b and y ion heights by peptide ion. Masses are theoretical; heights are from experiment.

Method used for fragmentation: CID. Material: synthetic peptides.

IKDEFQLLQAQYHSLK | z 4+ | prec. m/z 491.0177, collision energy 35
(1115.609, 1) (b9)
(987.551, 13) (b8)
(974.505, 9) (y8)
(924.486, 6) (y15++)
(874.467, 154) (b7)
(860.439, 23) (y14++)
(851.433, 23) (b14++)
(846.447, 58) (y7)
(802.925, 3) (y13++)
(775.410, 28) (y6)
(761.383, 169) (b6)
(739.388, 75) (b12++)
(738.404, 74) (y12++)
(664.870, 260) (y11++)
(657.856, 103) (b11++)
(647.351, 46) (y5)
(633.324, 145) (b5)
(616.660, 463) (y15+++)
(600.840, 1000) (y10++)
(573.962, 93) (y14+++)
(567.958, 56) (b14+++)
(558.308, 70) (b9++)
(544.298, 942) (y9++)
(535.619, 32) (y13+++)
(494.279, 9) (b8++)
(486.256, 20) (b4)
(443.582, 174) (y11+++)
(437.737, 539) (b7++)
(423.727, 521) (y7++)
(400.896, 244) (y10+++)
(388.208, 52) (y6++)
(381.195, 531) (b6++)
(363.201, 307) (y9+++)
(357.213, 96) (b3)
(347.229, 43) (y3)
(325.507, 114) (y8+++)
(317.166, 94) (b5++)
(260.197, 25) (y2)
(259.141, 23) (y6+++)
(242.186, 83) (b2)
(216.455, 17) (y5+++)
(179.110, 4) (b3++)
(174.118, 2) (y3++)
(162.101, 2) (y4+++)
(147.113, 23) (y1)

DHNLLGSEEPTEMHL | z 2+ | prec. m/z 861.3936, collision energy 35
(866.400, 31) (b8)
(856.387, 7) (y7)
(803.880, 600) (y14++)
(795.846, 1000) (b14++)
(737.358, 120) (b7)
(735.351, 60) (y13++)
(727.344, 536) (y6)
(727.317, 536) (b13++)
(678.329, 23) (y12++)
(661.797, 42) (b12++)
(650.326, 171) (b6)
(630.292, 46) (y5)
(621.787, 19) (y11++)
(597.275, 46) (b11++)
(593.304, 426) (b5)
(565.245, 78) (y10++)
(529.244, 39) (y4)
(498.225, 23) (b9++)
(493.218, 17) (y8++)
(480.220, 376) (b4)
(400.201, 63) (y3)
(369.182, 15) (b7++)
(367.136, 201) (b3)
(269.161, 61) (y2)
(253.093, 110) (b2)

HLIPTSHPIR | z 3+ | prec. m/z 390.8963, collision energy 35
(807.447, 25) (y7)
(786.426, 4) (b7)
(710.394, 14) (y6)
(649.367, 67) (b6)
(609.347, 34) (y5)
(562.335, 19) (b5)
(522.315, 37) (y4)
(517.311, 37) (y9++)
(498.785, 7) (b9++)
(461.287, 92) (b4)
(460.769, 155) (y8++)
(404.227, 229) (y7++)
(393.716, 1) (b7++)
(385.256, 1000) (y3)
(364.234, 73) (b3)
(355.701, 7) (y6++)
(325.187, 5) (b6++)
(305.177, 24) (y5++)
(288.203, 13) (y2)
(281.671, 5) (b5++)
(261.661, 72) (y4++)
(251.150, 168) (b2)
(231.147, 5) (b4++)
(193.132, 22) (y3++)
(182.621, 1) (b3++)
(175.119, 35) (y1)
(144.605, 1) (y2++)
(126.079, 1) (b2++)

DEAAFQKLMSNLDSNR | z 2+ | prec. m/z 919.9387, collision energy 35
(1664.758, 54) (b15)
(1594.801, 6) (y14)
(1550.716, 9) (b14)
(1523.763, 22) (y13)
(1463.683, 212) (b13)
(1452.726, 119) (y12)
(1348.657, 47) (b12)
(1305.658, 246) (y11)
(1235.573, 92) (b11)
(1177.599, 590) (y10)
(1121.530, 47) (b10)
(1049.504, 1000) (y9)
(1034.498, 155) (b9)
(936.420, 822) (y8)
(903.457, 172) (b8)
(862.425, 528) (y15++)
(832.883, 14) (b15++)
(805.380, 656) (y7)
(797.904, 429) (y14++)
(790.373, 64) (b7)
(775.861, 15) (b14++)
(762.385, 144) (y13++)
(732.345, 5) (b13++)
(726.867, 193) (y12++)
(718.348, 221) (y6)
(662.278, 57) (b6)
(653.333, 36) (y11++)
(618.290, 32) (b11++)
(604.305, 74) (y5)
(589.303, 63) (y10++)
(561.268, 4) (b10++)
(534.219, 63) (b5)
(525.256, 4) (y9++)
(491.221, 94) (y4)
(387.151, 102) (b4)
(376.194, 263) (y3)
(316.114, 100) (b3)
(289.162, 9) (y2)

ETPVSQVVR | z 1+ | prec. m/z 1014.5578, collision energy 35
(885.515, 1000) (y8)
(840.446, 22) (b8)
(784.468, 202) (y7)
(741.378, 59) (b7)
(687.415, 24) (y6)
(642.309, 40) (b6)
(588.346, 71) (y5)
(514.251, 8) (b5)
(501.314, 19) (y4)
(373.256, 29) (y3)

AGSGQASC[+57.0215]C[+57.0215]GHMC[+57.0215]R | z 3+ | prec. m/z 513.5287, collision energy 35
(1067.364, 2) (y8)
(980.332, 1) (y7)
(936.330, 1) (b10)
(879.308, 3) (b9)
(820.301, 6) (y6)
(734.271, 130) (y13++)
(719.278, 8) (b8)
(705.760, 299) (y12++)
(682.734, 8) (b13++)
(662.244, 458) (y11++)
(660.270, 13) (y5)
(633.733, 260) (y10++)
(603.249, 8) (y4)
(569.704, 1000) (y9++)
(559.247, 13) (b7)
(537.198, 6) (b11++)
(534.186, 530) (y8++)
(490.670, 132) (y7++)
(472.215, 74) (b6)
(410.654, 30) (y6++)
(401.178, 74) (b5)
(335.150, 13) (y2)
(330.639, 18) (y5++)
(302.128, 8) (y4++)
(273.119, 47) (b4)
(216.098, 32) (b3)
(175.119, 7) (y1)
(168.078, 6) (y2++)

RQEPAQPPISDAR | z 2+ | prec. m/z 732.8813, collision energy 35
(1308.654, 42) (y12)
(1290.644, 50) (b12)
(1219.607, 1000) (b11)
(1180.596, 21) (y11)
(1104.580, 16) (b10)
(1051.553, 284) (y10)
(1017.548, 26) (b9)
(954.500, 4) (y9)
(904.464, 1) (b8)
(883.463, 7) (y8)
(807.411, 10) (b7)
(755.405, 96) (y7)
(710.358, 203) (b6)
(658.352, 10) (y6)
(654.831, 1) (y12++)
(645.826, 6) (b12++)
(610.307, 1) (b11++)
(582.299, 26) (b5)
(561.299, 3) (y5)
(526.280, 7) (y10++)
(511.262, 8) (b4)
(509.277, 3) (b9++)
(452.735, 2) (b8++)
(448.215, 4) (y4)
(414.210, 123) (b3)
(378.206, 1) (y7++)
(361.183, 5) (y3)
(285.167, 10) (b2)
(246.156, 356) (y2)

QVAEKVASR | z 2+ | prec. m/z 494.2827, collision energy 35
(859.500, 230) (y8)
(813.446, 827) (b8)
(760.431, 238) (y7)
(726.414, 414) (b7)
(689.394, 24) (y6)
(655.377, 22) (b6)
(560.352, 77) (y5)
(556.309, 22) (b5)
(432.257, 32) (y4)
(430.253, 374) (y8++)
(428.214, 117) (b4)
(407.227, 955) (b8++)
(363.711, 75) (b7++)
(345.201, 62) (y6++)
(333.188, 15) (y3)
(328.192, 64) (b6++)
(299.171, 15) (b3)
(262.151, 24) (y2)
(228.134, 1000) (b2)
(175.119, 721) (y1)

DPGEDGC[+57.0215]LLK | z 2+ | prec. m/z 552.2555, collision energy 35
(988.477, 4) (y9)
(957.398, 301) (b9)
(891.424, 554) (y8)
(844.314, 141) (b8)
(834.403, 179) (y7)
(731.230, 45) (b7)
(705.360, 1000) (y6)
(590.333, 345) (y5)
(571.199, 28) (b6)
(533.312, 43) (y4)
(514.178, 221) (b5)
(494.742, 659) (y9++)
(446.216, 101) (y8++)
(417.705, 2) (y7++)
(399.151, 412) (b4)
(373.281, 53) (y3)
(353.184, 6) (y6++)
(270.108, 94) (b3)
(260.197, 77) (y2)
(213.087, 135) (b2)

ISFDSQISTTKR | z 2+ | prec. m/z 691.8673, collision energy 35
(1269.643, 18) (y11)
(1208.616, 26) (b11)
(1182.611, 83) (y10)
(1080.521, 10) (b10)
(1035.543, 150) (y9)
(979.473, 9) (b9)
(920.516, 367) (y8)
(878.425, 18) (b8)
(833.484, 115) (y7)
(791.393, 49) (b7)
(705.425, 268) (y6)
(678.309, 62) (b6)
(635.325, 543) (y11++)
(592.341, 1000) (y5)
(550.251, 19) (b5)
(518.275, 85) (y9++)
(505.309, 123) (y4)
(463.219, 89) (b4)
(460.762, 155) (y8++)
(417.246, 18) (y7++)
(404.262, 53) (y3)
(353.216, 7) (y6++)
(348.192, 5) (b3)
(303.214, 27) (y2)
(201.123, 13) (b2)

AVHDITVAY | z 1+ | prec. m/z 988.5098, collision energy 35
(917.473, 2) (y8)
(818.404, 41) (y7)
(807.436, 1000) (b8)
(736.399, 374) (b7)
(681.345, 6) (y6)
(637.330, 151) (b6)
(566.318, 20) (y5)
(536.283, 135) (b5)
(453.234, 2) (y4)
(423.199, 64) (b4)
(352.187, 9) (y3)
(308.172, 7) (b3)